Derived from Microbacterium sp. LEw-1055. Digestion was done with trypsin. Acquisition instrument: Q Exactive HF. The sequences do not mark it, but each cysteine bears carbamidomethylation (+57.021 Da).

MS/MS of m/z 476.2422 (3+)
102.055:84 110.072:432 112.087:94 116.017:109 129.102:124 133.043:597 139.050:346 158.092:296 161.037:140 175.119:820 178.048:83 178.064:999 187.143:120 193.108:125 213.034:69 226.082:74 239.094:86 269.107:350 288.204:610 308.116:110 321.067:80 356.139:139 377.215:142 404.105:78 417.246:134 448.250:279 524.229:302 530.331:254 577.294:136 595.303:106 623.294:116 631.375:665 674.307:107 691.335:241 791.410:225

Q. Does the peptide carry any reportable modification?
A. No, none to report.

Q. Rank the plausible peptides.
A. HMSPAVLNEATTR 99%

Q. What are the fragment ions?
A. 175.119 (y1), 377.215 (y3), 448.250 (y4), 577.294 (y5), 691.335 (y6), 269.107 (b2), 356.139 (b3), 524.229 (b5), 623.294 (b6), 158.092 (y1-NH3), 674.307 (y6-NH3), 595.303 (a6), 102.055 (E immonium), 110.072 (H immonium), 112.087 (R-NH3 immonium)
Probably co-isolated: CCTLELR (2+, m/z 476.22): 288.204 (y2), 321.067 (b2), 417.246 (y3), 530.331 (y4), 631.375 (y5), 791.410 (y6)